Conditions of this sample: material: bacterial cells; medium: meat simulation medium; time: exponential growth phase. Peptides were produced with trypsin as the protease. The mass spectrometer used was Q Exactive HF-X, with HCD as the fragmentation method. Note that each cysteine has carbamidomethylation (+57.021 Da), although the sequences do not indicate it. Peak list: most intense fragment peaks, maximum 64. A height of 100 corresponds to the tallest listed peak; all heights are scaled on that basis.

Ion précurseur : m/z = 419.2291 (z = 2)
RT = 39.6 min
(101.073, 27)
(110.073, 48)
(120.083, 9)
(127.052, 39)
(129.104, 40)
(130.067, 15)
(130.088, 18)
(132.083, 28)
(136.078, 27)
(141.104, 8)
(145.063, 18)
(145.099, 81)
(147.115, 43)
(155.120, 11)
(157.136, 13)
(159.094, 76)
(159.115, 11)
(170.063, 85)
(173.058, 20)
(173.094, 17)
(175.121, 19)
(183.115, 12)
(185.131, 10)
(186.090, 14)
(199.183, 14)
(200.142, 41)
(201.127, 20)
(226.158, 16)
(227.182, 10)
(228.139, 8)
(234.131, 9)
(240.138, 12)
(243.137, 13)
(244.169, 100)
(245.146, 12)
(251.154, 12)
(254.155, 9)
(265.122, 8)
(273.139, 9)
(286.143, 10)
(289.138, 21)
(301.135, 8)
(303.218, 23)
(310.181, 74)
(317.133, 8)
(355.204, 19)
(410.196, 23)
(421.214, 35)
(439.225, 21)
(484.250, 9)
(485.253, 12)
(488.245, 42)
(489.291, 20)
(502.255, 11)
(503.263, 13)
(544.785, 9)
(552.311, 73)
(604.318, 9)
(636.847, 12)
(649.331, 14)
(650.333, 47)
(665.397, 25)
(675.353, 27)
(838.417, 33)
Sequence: GDILEYK, probability 0.99
Modified residues: none
Calculated monoisotopic mass: 836.4280 Da
Explained intensity: 25%
Protein: Ribonuclease J (rnjB, A0A1D2KR52)
Residues: 421-427
Taxon: Brochothrix thermosphacta
Measured neutral mass: 836.444 Da
Labelled peaks: 310.181 is y2, 552.311 is y4, 147.115 is y1, 129.104 is y1-H2O, 421.214 is y3-H2O, 136.078 is imm Y, 665.397 is y5, 439.225 is y3, 173.058 is b2, 145.063 is a2, 130.088 is y1-NH3, 286.143 is b3